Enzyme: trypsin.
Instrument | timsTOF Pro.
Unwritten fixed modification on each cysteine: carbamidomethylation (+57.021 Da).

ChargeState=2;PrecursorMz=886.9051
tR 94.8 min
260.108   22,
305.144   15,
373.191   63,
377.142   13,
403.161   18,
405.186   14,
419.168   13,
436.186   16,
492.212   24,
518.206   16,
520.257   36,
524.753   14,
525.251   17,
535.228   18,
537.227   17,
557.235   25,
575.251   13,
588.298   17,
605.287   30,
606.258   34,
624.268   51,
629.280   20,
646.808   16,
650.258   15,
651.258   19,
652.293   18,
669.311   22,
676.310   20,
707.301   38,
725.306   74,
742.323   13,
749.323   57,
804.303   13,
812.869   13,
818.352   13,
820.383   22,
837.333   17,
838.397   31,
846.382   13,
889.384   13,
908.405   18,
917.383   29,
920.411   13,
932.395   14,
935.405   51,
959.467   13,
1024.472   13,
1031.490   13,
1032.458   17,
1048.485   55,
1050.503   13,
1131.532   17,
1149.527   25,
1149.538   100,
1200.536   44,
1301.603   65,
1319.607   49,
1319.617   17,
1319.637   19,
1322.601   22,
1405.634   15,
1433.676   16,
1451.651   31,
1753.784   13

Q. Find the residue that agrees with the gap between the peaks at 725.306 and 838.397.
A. The difference is 113.091, which corresponds to leucine or isoleucine (L/I), residue mass 113.084.

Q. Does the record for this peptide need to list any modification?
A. None.

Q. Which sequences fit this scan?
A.
#1 VCIFNDWLTSTMATN (0.99)

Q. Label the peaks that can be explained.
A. 260.11 [b2], 305.14 [y3], 373.19 [b3], 377.14 [int. FND], 419.17 [y4-17], 436.19 [y4], 520.26 [b4], 535.23 [int. CIFN], 537.23 [y5], 606.26 [y6-18], 624.27 [y6], 707.30 [y7-18], 725.31 [y7], 749.32 [b6], 820.38 [y8-18], 838.40 [y8], 917.38 [b7-18], 935.41 [b7], 1024.47 [y9], 1048.49 [b8], 1131.53 [b9-18], 1149.54 [b9], 1319.61 [b11-18], 1451.65 [b12-17]

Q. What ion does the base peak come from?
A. m/z 1149.538, ion b9, the first 9 residues (VCIFNDWLT), charge 1+.